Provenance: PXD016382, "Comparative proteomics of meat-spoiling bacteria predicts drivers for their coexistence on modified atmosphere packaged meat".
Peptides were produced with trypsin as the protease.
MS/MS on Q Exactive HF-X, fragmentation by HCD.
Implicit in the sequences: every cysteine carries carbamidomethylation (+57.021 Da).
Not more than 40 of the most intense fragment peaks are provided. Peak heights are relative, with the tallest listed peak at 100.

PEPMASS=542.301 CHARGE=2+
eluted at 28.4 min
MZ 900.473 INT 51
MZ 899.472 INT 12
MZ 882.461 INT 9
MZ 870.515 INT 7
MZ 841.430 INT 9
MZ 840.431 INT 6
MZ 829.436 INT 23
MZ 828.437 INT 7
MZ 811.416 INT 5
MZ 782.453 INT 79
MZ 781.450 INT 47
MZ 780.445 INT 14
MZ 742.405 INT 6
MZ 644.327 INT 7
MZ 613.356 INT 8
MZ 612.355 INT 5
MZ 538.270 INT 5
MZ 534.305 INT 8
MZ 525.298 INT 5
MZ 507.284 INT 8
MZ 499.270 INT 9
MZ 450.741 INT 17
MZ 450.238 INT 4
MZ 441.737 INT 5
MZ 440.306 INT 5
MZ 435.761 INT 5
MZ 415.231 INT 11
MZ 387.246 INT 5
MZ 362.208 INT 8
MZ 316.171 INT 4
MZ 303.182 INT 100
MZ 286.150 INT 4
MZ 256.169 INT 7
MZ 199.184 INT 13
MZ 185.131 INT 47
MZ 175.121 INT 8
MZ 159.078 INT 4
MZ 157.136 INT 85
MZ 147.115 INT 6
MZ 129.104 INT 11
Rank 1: ALASELHTNK
Confidence: 0.99
Mods: none
Elemental formula: C46H78N14O16
Calculated monoisotopic mass: 1082.5720 Da
Explained intensity: 30%
Bond coverage: 6 of 9
Neutral mass: 1082.587 Da
Stretches of unproven order: A1-L2, S4-E5, T8-N9
Assignments:
MZ 900.473 INT 51 "none"
MZ 899.472 INT 12 "y8"
MZ 882.461 INT 9 "none"
MZ 870.515 INT 7 "none"
MZ 841.430 INT 9 "none"
MZ 840.431 INT 6 "none"
MZ 829.436 INT 23 "none"
MZ 828.437 INT 7 "y7"
MZ 811.416 INT 5 "none"
MZ 782.453 INT 79 "none"
MZ 781.450 INT 47 "none"
MZ 780.445 INT 14 "none"
MZ 742.405 INT 6 "none"
MZ 644.327 INT 7 "none"
MZ 613.356 INT 8 "none"
MZ 612.355 INT 5 "y5"
MZ 538.270 INT 5 "none"
MZ 534.305 INT 8 "none"
MZ 525.298 INT 5 "none"
MZ 507.284 INT 8 "none"
MZ 499.270 INT 9 "y4"
MZ 450.741 INT 17 "none"
MZ 450.238 INT 4 "y8 2+"
MZ 441.737 INT 5 "none"
MZ 440.306 INT 5 "none"
MZ 435.761 INT 5 "none"
MZ 415.231 INT 11 "none"
MZ 387.246 INT 5 "none"
MZ 362.208 INT 8 "y3"
MZ 316.171 INT 4 "none"
MZ 303.182 INT 100 "none"
MZ 286.150 INT 4 "none"
MZ 256.169 INT 7 "b3"
MZ 199.184 INT 13 "none"
MZ 185.131 INT 47 "b2"
MZ 175.121 INT 8 "none"
MZ 159.078 INT 4 "none"
MZ 157.136 INT 85 "a2"
MZ 147.115 INT 6 "y1"
MZ 129.104 INT 11 "y1-H2O"